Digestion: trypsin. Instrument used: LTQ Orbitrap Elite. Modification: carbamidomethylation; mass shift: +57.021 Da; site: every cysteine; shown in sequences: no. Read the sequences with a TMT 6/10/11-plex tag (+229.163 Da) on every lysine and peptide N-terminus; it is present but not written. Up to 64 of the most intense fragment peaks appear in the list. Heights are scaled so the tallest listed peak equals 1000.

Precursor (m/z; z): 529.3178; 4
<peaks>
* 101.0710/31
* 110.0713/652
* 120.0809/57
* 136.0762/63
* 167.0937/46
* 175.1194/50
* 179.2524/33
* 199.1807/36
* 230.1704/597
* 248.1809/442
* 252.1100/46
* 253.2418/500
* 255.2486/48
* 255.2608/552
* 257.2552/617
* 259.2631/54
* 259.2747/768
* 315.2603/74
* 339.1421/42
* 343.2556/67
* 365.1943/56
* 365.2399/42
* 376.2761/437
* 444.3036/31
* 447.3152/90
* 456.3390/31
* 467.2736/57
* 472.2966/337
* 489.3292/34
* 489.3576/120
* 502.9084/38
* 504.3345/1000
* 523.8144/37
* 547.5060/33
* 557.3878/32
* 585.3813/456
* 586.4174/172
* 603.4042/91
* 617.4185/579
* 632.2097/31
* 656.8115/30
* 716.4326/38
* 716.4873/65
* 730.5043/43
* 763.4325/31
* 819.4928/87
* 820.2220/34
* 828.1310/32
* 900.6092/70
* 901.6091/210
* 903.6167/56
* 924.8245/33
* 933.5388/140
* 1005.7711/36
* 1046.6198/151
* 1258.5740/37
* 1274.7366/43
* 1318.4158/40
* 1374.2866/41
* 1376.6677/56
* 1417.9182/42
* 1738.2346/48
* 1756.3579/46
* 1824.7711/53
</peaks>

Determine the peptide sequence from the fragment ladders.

With a charge of 4+, the precursor at m/z 529.3178 amounts to 2113.242 Da as a neutral molecule.

We read the y series from the C-terminus, starting from water plus a proton (19.018):
y1 376.2761: +357.2583 = K(+229.16)
y2 447.3152: +71.0391 = A
y3 504.3345: +57.0193 = G
y4 617.4185: +113.0840 = L/I
y5 730.5043: +113.0858 = L/I
Last y ion to MH+: 1383.75 = residues left unassigned

Start at 1.007 (a proton) and follow the b series from the N-terminus:
b1 343.2556: +342.2483 = L/I with the terminal +229.16
b2 472.2966: +129.0410 = E
b3 585.3813: +113.0847 = L/I
b5 819.4928: +234.1115 = maybe A + Y, or F + S, or H + P; order not shown
b6 933.5388: +114.0460 = N
b7 1046.6198: +113.0810 = L/I

The complement of y 730.5043 lies 338.13 from b 1046.6198: residues left unassigned

So far the sequence reads LEL[234.1115]NL[338.13]LLGAK, with masses in place of the unread parts. L = Leu or Ile.

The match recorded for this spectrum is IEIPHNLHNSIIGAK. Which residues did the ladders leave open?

- PH: calculated 234.112, observed 234.1115
- HNS: calculated 338.134, observed 338.13
The whole peptide comes to 2113.241 Da, against 2113.242 measured.

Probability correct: 99%
Peak identities:
m/z 504.3345: y(3)
m/z 110.0713: imm(H)
m/z 230.1704: cleaved tag
m/z 617.4185: y(4)
m/z 585.3813: b(3)
m/z 376.2761: y(1)
m/z 472.2966: b(2)
m/z 1046.6198: b(7)
m/z 933.5388: b(6)
m/z 447.3152: y(2)
m/z 819.4928: b(5)
m/z 315.2603: a(1)
m/z 343.2556: b(1)
m/z 467.2736: b(6)++
m/z 365.1943: internal HNL
m/z 252.1100: internal HN
m/z 730.5043: y(5)
m/z 339.1421: internal HNS
m/z 523.8144: b(7)++
m/z 557.3878: a(3)
m/z 444.3036: a(2)